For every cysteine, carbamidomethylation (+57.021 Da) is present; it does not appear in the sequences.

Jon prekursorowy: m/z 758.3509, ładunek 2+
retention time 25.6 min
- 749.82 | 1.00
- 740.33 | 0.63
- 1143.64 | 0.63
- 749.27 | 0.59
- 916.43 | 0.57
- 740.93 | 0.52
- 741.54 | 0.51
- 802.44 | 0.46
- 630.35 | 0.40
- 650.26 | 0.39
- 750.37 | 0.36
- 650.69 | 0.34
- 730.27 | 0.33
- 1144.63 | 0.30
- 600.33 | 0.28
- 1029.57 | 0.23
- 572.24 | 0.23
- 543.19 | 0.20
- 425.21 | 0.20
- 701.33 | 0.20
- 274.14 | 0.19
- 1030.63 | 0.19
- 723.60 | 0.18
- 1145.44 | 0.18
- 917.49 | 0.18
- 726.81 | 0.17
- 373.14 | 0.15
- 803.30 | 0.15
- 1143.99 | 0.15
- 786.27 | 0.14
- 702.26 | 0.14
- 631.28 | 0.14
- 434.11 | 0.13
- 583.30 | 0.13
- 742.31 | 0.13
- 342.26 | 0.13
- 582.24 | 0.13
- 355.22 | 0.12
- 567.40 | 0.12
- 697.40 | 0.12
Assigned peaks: 543.19 y5+, 630.35 y6+, 701.33 y7+, 802.44 y8+, 916.43 y9+, 1029.57 y10+, 1143.64 y11+, 650.26 y13++, 274.14 b3+, 373.14 b4+, 600.33 b6+, 342.26 y7-H2O++, 355.22 b4-H2O+, 582.24 b6-H2O+, 583.30 b6-NH3+, 697.40 b7-NH3+, 572.24 a6+ or y11++, 749.82 parent-H2O++, 631.28 y6+ isotope, 803.30 y8+ isotope, 917.49 y9+ isotope, 1030.63 y10+ isotope
Top hit: SEGVNLNTASGDHSK (0.99)
Chemical formula: C60H98N20O26
Calculated monoisotopic mass: 1514.6961 Da
Intensity explained: 55%
Cleavages seen: 9 of 14
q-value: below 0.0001
From protein: Fibronectin type-III domain-containing protein (AB1Y20_019659, A0AB34JV90)
Residues: 3257-3271

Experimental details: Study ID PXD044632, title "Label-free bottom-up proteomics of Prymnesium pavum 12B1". The sample derives from Prymnesium parvum. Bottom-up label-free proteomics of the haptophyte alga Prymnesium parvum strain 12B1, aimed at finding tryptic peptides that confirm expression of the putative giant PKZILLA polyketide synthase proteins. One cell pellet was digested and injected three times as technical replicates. Recorded for this sample: strain: 12B1; material: lyophilized cell pellet; extract: tryptic peptides (urea/SDS lysate). Enzyme used for proteolysis: trypsin. Instrument and fragmentation method: Orbitrap Fusion, CID. Fragment m/z values are accurate only to about 0.5.